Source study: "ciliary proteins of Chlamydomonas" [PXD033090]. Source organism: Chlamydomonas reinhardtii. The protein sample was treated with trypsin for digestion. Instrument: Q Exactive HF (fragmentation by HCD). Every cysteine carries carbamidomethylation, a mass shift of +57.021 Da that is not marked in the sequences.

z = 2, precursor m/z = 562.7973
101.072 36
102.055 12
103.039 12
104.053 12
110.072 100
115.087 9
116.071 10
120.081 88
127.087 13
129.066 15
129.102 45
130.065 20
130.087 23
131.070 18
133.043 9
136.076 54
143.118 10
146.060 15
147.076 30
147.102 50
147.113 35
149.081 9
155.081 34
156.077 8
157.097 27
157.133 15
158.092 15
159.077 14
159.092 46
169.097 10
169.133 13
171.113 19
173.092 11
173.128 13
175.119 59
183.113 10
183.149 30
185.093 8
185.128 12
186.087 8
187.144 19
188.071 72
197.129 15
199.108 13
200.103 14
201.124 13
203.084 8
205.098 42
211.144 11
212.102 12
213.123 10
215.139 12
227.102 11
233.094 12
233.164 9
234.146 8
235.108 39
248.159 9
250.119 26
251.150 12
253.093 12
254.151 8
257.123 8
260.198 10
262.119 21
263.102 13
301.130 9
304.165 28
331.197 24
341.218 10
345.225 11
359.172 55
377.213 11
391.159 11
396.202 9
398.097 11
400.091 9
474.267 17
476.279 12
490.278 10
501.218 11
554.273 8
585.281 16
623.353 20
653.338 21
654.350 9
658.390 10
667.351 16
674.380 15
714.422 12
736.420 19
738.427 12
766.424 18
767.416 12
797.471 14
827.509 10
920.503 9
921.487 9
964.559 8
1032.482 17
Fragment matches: y1 +W at 205.098, y2 +G at 262.119, y3 +P at 359.172, b2 +VG at 157.097, b3 +P at 254.151, b5 +VH at 490.278, b6 +Y at 653.338, b7 +L at 766.424, b9 +PG at 920.503, a2 at 129.102, a7 at 738.427, immonium H at 110.072, immonium Y at 136.076, immonium W at 159.092
Possible peptides:
  VGPVHYLPGW - 0.85
  other - 0.15
Modifications: none
Elemental formula: C56H77N13O12
Calculated mass: 1123.5815 Da
Error: -1.3 ppm
Bonds covered: 7 of 9
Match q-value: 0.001
Measured neutral mass: 1123.580 Da
Order not fixed by the main ion series: V1-G2, V4-H5